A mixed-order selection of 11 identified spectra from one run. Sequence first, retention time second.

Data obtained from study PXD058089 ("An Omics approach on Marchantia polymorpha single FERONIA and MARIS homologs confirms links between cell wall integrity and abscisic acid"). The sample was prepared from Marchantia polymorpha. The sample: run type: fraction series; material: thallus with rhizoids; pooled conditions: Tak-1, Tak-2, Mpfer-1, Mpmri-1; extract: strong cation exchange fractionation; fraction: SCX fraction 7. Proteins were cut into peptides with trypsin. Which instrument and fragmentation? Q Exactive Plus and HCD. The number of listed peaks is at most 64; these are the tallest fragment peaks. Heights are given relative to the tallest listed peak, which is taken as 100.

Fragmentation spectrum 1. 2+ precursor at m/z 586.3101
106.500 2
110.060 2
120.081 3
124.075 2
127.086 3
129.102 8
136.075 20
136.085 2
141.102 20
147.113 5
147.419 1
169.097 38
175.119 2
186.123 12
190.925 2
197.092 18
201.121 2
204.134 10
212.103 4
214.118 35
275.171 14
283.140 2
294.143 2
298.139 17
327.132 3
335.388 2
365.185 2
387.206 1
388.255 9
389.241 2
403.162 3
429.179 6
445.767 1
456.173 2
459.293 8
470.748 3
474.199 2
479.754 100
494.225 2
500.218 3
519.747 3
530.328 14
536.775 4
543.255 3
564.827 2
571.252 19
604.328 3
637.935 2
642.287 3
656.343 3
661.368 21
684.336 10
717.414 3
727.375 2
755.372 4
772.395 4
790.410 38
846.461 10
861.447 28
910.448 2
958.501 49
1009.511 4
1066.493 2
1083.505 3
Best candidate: VNPAEMAAIAGK
Estimated confidence: 0.99
Assigned peaks: 479.75 y10²⁺, 958.50 y10, 169.10 int(PA), 790.41 y8, 214.12 b2, 861.45 y9, 661.37 y7, 141.10 int(PA-CO), 571.25 int(PAEMAA), 197.09 b2-NH3, 298.14 int(PAE), 275.17 y3, 530.33 y6, 186.12 a2, 204.13 y2, 388.26 y4, 459.29 y5, 129.10 y1-H2O, 429.18 int(PAEM), 147.11 y1, 772.40 y8-H2O, 536.78 y11²⁺, 212.10 int(NP), 470.75 y10-H2O²⁺, 500.22 int(PAEMA), 403.16 int(AEMA), 642.29 b6, 283.14 int(NPA), 294.14 b3-NH3, 494.23 b5-NH3, 365.19 b4-NH3, 387.21 int(MAAI)
Eluted at 63.9 min

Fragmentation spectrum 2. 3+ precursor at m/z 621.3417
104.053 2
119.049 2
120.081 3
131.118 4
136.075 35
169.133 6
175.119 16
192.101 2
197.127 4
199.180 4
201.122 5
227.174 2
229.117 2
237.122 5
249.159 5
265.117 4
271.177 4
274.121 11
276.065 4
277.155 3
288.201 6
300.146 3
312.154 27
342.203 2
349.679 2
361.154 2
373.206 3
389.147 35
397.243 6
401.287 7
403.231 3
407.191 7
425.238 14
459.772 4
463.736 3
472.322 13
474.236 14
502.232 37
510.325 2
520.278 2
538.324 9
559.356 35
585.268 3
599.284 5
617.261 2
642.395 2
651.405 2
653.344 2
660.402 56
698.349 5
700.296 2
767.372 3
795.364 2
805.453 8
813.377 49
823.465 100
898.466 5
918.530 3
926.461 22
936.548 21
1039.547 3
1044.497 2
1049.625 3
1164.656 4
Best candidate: IC(+57.02)DIPVDIIYTSALIR
Estimated confidence: 0.99
Assigned peaks: 823.47 y7, 660.40 y6, 813.38 b7, 502.23 b4, 559.36 y5, 389.15 b3, 136.08 Imm-Y, 312.15 int(PVD), 926.46 b8, 936.55 y8, 175.12 y1, 425.24 int(DIPV), 474.24 a4, 472.32 y4, 274.12 b2, 538.32 int(PVDII), 805.45 y7-H2O, 401.29 y3, 169.13 int(PV-CO), 288.20 y2, 249.16 int(IY-CO), 698.35 b6, 599.28 b5, 237.12 int(YT-CO), 898.47 a8, 201.12 int(DI-CO), 271.18 y2-NH3, 1164.66 y10, 276.07 int(C(+57.02)D), 265.12 int(YT), 459.77 y8-H2O²⁺, 199.18 int(II-CO), 197.13 int(PV), 403.23 y7-H2O²⁺, 1039.55 b9, 373.21 int(TSAL), 277.16 int(IY), 1049.63 y9, 918.53 y8-H2O, 229.12 int(DI), 227.17 int(II), 795.36 b7-H2O, 642.40 y6-H2O, 361.15 a3, 342.20 int(DII)
Eluted at 96.1 min

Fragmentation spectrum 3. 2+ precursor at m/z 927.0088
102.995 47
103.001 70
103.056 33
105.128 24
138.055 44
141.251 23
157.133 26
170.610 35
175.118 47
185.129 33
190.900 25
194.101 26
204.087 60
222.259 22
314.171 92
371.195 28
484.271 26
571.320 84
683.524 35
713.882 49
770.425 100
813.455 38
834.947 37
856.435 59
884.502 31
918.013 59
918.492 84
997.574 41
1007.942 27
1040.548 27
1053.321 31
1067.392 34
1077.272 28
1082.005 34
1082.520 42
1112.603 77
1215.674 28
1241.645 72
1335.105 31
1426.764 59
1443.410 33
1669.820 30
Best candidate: AIELGKEDLANKPEAVR
Estimated confidence: 0.99
Assigned peaks: 770.43 y14²⁺, 314.17 b3, 918.49 prec-NH3²⁺, 571.32 y5, 1112.60 y10, 1241.65 y11, 856.44 b8, 1426.76 y13, 918.01 prec-H2O²⁺, 713.88 y13²⁺, 175.12 y1, 997.57 y9, 813.46 y7, 834.95 y15²⁺, 185.13 b2, 884.50 y8, 1040.55 b10, 484.27 b5, 157.13 a2
Eluted at 52.0 min

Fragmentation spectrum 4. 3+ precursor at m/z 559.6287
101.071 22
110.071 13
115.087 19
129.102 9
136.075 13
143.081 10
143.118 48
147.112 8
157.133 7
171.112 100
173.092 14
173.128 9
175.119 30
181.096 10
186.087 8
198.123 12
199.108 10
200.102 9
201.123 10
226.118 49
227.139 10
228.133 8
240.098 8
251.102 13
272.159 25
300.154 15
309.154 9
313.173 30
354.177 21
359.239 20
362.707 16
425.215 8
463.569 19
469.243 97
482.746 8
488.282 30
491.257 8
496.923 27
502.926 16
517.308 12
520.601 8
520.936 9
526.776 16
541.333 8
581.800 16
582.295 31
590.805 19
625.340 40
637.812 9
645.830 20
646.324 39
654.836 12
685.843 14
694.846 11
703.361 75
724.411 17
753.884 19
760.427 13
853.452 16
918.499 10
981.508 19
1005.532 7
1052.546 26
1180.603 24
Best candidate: VATPQQAQEVHEAIR
Estimated confidence: 0.99
Assigned peaks: 171.11 b2, 469.24 y12³⁺, 703.36 y12²⁺, 226.12 int(PQ), 143.12 a2, 646.32 y11-NH3²⁺, 582.30 y10-NH3²⁺, 488.28 y4, 175.12 y1, 313.17 y5²⁺, 272.16 b3, 1180.60 y10, 101.07 Imm-Q, 354.18 int(PQQ), 645.83 y11-H2O²⁺, 359.24 y3, 590.81 y10²⁺, 981.51 y8, 753.88 y13²⁺, 724.41 y6, 502.93 y13³⁺, 581.80 y10-H2O²⁺, 362.71 y6²⁺, 526.78 y9²⁺, 853.45 y7, 173.09 int(AT), 110.07 Imm-H, 654.84 y11²⁺, 198.12 int(PQ-CO), 694.85 y12-NH3²⁺, 181.10 int(TP-H2O), 199.11 int(TP), 200.10 int(QA), 425.22 int(PQQA), 491.26 y8²⁺, 482.75 y8-NH3²⁺
Eluted at 43.5 min

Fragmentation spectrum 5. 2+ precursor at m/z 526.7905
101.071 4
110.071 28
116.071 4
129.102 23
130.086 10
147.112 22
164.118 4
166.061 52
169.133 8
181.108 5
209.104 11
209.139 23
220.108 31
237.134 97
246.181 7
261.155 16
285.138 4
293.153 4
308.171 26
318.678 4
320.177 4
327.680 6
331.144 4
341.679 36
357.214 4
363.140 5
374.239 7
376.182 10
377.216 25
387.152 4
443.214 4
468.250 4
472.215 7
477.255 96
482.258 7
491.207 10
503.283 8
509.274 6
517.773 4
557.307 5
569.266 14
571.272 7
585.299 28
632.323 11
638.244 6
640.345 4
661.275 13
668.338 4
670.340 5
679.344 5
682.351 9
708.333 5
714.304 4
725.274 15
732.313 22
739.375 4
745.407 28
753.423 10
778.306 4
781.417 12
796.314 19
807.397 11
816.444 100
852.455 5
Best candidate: VHALEEQVK
Estimated confidence: 0.99
Assigned peaks: 816.44 y7, 237.13 b2, 477.26 y8²⁺, 745.41 y6, 110.07 Imm-H, 308.17 b3, 209.14 a2, 129.10 y1-H2O, 147.11 y1, 209.10 int(HA), 632.32 y5, 807.40 b7, 130.09 y1-NH3, 503.28 y4, 374.24 y3, 246.18 y2, 679.34 b6, 181.11 int(HA-CO), 101.07 Imm-Q, 357.21 y3-NH3, 468.25 y8-H2O²⁺, 443.21 int(ALEE), 387.15 int(EEQ)
Eluted at 22.0 min

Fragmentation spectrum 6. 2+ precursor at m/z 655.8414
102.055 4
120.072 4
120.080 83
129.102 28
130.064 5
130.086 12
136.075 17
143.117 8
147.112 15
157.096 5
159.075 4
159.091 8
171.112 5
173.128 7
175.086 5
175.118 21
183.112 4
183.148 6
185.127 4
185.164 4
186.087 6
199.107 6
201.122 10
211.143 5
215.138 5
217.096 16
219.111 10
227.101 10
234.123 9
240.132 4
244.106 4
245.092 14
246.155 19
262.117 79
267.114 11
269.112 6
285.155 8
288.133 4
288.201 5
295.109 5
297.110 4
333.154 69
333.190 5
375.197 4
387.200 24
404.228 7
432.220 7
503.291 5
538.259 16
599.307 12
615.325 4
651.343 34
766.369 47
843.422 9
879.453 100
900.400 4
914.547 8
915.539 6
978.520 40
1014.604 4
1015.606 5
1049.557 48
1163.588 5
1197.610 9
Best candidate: FNAVLDIYEAR
Estimated confidence: 0.99
Assigned peaks: 879.45 y7, 120.08 Imm-F, 262.12 b2, 333.15 b3, 1049.56 y9, 766.37 y6, 978.52 y8, 651.34 y5, 175.12 y1, 246.16 y2, 136.08 Imm-Y, 538.26 y4, 245.09 b2-NH3, 234.12 a2, 285.16 int(NAV), 143.12 int(AV-CO), 404.23 a4, 432.22 b4, 186.09 int(NA), 171.11 int(AV), 244.11 b2-H2O, 375.20 y3, 102.06 Imm-E
Eluted at 81.1 min

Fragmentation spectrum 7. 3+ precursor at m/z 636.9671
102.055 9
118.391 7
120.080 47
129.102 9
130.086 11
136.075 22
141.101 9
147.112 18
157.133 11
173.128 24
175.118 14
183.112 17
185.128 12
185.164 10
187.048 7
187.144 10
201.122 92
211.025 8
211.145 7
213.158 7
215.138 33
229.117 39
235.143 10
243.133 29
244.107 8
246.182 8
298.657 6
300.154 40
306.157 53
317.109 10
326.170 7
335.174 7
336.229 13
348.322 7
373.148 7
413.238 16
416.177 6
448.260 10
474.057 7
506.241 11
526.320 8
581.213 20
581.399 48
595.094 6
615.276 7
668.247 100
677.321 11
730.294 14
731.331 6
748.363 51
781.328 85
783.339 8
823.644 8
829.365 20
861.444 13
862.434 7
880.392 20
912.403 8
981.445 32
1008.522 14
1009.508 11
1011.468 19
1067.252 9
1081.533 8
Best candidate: LEGWEDVVTVISC(+57.02)DMR
Estimated confidence: 0.99
Assigned peaks: 668.25 y5, 201.12 int(VT), 781.33 y6, 306.16 y2, 300.15 b3, 215.14 a2, 981.45 y8, 243.13 b2, 173.13 int(VT-CO), 581.21 y4, 880.39 y7, 829.37 b7, 1011.47 b9-H2O, 183.11 int(VT-H2O), 730.29 b6, 175.12 y1, 185.16 int(VI-CO), 102.06 Imm-E, 244.11 int(GW), 373.15 int(EGW), 615.28 b5, 213.16 int(VI)
Eluted at 97.3 min

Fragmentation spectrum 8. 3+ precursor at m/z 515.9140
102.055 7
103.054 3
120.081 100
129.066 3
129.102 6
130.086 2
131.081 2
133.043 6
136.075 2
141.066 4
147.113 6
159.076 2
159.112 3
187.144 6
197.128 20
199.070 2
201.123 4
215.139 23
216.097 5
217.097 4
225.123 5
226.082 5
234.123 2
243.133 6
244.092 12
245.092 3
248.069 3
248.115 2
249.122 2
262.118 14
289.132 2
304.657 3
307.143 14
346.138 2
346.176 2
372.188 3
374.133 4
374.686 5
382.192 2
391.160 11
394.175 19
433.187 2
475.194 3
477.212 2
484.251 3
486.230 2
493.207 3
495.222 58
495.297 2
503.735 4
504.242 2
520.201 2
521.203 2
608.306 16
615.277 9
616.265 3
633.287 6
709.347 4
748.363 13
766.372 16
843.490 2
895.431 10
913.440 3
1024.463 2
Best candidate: ELFNEFGTITSC(+57.02)K
Estimated confidence: 0.99
Assigned peaks: 120.08 Imm-F, 495.22 y4, 215.14 a2, 394.18 y3, 766.37 y7, 608.31 y5, 307.14 y2, 262.12 int(FN), 748.36 y7-H2O, 244.09 int(NE), 391.16 int(FNE), 895.43 y8-H2O, 615.28 b5-H2O, 102.06 a1, 633.29 b5, 133.04 Imm-C(cam), 129.10 y1-H2O, 243.13 b2, 147.11 y1, 225.12 b2-H2O, 216.10 int(NE-CO), 374.69 y7-H2O²⁺, 226.08 int(NE-H2O), 709.35 y6, 141.07 int(GT-H2O), 616.27 b5-NH3, 248.07 int(SC(+57.02)), 372.19 b3-H2O, 913.44 y8, 304.66 y5²⁺, 346.18 y6-H2O²⁺, 131.08 int(GT-CO), 289.13 y2-H2O, 234.12 int(FN-CO), 248.12 y4²⁺, 486.23 b4-H2O, 159.08 int(GT), 477.21 y4-H2O, 130.09 y1-NH3, 504.24 b4
Eluted at 81.0 min

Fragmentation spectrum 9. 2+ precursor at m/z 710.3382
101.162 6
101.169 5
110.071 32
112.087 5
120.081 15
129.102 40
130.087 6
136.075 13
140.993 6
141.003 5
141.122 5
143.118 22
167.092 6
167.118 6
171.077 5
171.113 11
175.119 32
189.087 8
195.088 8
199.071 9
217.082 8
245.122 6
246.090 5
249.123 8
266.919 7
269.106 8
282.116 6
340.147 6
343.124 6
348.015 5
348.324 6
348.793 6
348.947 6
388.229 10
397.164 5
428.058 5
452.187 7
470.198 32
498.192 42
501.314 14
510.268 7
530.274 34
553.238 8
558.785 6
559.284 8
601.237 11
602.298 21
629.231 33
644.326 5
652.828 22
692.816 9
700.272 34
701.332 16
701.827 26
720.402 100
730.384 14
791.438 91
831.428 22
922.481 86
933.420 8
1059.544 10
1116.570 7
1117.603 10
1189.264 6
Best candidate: DTSGHMAPITFSR
Estimated confidence: 0.99
Assigned peaks: 720.40 y6, 791.44 y7, 922.48 y8, 498.19 b5, 530.27 y9²⁺, 700.27 b7, 629.23 b6, 470.20 a5, 110.07 Imm-H, 175.12 y1, 701.83 prec-NH3²⁺, 652.83 y12²⁺, 602.30 y11²⁺, 701.33 prec-H2O²⁺, 120.08 Imm-F, 601.24 a6, 1059.54 y9, 199.07 b2-H2O, 249.12 int(TF), 269.11 int(HM), 559.28 y10²⁺ 13C, 217.08 b2, 195.09 int(GH), 189.09 a2, 510.27 y4, 1116.57 y10, 343.12 b4-H2O, 558.79 y10²⁺, 245.12 y2-NH3, 340.15 int(HMA), 167.09 int(GH-CO), 112.09 Imm-R-NH3, 397.16 int(GHMA)
Eluted at 55.7 min

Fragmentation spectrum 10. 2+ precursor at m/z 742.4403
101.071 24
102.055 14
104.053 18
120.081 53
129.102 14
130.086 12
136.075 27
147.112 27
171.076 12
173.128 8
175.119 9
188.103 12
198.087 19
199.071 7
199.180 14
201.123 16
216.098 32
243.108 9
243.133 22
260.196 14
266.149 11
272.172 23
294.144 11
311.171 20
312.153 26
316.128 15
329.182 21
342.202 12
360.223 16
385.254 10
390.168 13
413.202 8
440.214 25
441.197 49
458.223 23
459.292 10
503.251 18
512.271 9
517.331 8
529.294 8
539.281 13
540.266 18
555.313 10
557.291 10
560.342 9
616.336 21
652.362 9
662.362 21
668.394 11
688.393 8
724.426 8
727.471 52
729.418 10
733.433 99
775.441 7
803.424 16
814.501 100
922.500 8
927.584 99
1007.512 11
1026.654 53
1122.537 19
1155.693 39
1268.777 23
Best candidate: QSLEVLSPLSAVLK
Estimated confidence: 0.99
Assigned peaks: 814.50 y8, 733.43 prec-H2O²⁺, 927.58 y9, 1026.65 y10, 727.47 y7, 441.20 b4-NH3, 1155.69 y11, 216.10 b2, 147.11 y1, 312.15 b3-NH3, 440.21 b4-H2O, 101.07 a1, 458.22 b4, 1268.78 y12, 243.13 int(LE), 329.18 b3, 311.17 b3-H2O, 198.09 b2-H2O, 540.27 b5-NH3, 201.12 int(SL), 260.20 y2, 102.06 Imm-E, 129.10 y1-H2O, 539.28 b5-H2O, 130.09 y1-NH3, 188.10 a2, 342.20 int(LEV), 557.29 b5, 652.36 b6-H2O, 173.13 int(SL-CO), 517.33 y5, 529.29 a5, 199.07 b2-NH3
Eluted at 91.6 min

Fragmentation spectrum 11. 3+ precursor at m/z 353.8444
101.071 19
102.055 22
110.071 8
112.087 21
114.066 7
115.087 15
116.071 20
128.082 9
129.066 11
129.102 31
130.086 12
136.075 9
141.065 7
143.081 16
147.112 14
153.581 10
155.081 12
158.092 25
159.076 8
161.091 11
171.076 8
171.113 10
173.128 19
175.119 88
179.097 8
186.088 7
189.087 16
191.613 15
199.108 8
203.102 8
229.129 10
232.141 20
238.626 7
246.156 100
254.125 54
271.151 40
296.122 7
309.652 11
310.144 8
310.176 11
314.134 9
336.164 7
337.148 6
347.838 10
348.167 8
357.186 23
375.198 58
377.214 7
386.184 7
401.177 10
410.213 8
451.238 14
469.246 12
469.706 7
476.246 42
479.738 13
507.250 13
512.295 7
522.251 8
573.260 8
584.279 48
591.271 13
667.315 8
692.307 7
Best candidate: NRPTDTEAR
Estimated confidence: 0.99
Assigned peaks: 246.16 y2, 175.12 y1, 375.20 y3, 254.13 b2-NH3, 584.28 b5, 476.25 y4, 271.15 b2, 158.09 y1-NH3, 357.19 y3-H2O, 102.06 Imm-E, 112.09 Imm-R-NH3, 451.24 b4-H2O, 591.27 y5, 469.25 b4, 229.13 y2-NH3, 347.84 prec-H2O³⁺, 171.11 int(PT-CO), 314.13 int(PTD), 667.32 b6-H2O, 199.11 int(PT), 573.26 y5-H2O, 179.10 y3-H2O²⁺, 348.17 prec-NH3³⁺, 296.12 int(PTD-H2O), 238.63 y4²⁺, 386.18 y7-H2O²⁺
Eluted at 5.0 min